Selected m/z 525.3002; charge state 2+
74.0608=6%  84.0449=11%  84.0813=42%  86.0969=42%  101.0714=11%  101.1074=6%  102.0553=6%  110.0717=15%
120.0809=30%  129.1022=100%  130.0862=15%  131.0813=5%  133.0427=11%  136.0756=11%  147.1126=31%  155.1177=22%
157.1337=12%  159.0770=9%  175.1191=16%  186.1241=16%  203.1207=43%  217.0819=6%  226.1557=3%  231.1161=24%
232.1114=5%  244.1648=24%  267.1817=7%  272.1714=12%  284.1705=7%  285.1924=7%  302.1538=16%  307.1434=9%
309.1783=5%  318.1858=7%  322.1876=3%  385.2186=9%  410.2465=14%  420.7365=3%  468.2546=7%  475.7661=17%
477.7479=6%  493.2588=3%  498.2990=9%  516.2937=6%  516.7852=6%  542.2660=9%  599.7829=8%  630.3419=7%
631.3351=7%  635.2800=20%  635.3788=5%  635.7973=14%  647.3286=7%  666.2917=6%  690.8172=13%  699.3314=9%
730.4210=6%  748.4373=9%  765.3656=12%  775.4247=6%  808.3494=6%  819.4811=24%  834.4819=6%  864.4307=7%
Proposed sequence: VMALHITHK
Confidence: 99%
PTMs: none
Elemental formula: C47H80N14O11S
Matched intensity: 53%
Measured neutral mass: 1048.586 Da
Residues whose order the peaks leave open: none
Peaks accounted for: 129.1022 (y1-H2O), 203.1207 (a2), 84.0813 (immonium K-NH3), 86.0969 (immonium L/I), 147.1126 (y1), 819.4811 (y7), 231.1161 (b2), 475.7661 (y8++), 302.1538 (b3), 130.0862 (y1-NH3), 110.0717 (immonium H), 410.2465 (y7++), 385.2186 (y3), 748.4373 (y6), 498.2990 (y4), 284.1705 (y2), 318.1858 (y5++), 516.2937 (p-H2O++), 516.7852 (p-NH3++), 74.0608 (immonium T), 101.1074 (immonium K), 309.1783 (y5-H2O++), 322.1876 (internal ALH)

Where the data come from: Source species: Nasonia vitripennis. Digestion of the proteins employed trypsin. The measurements were made on Q Exactive HF.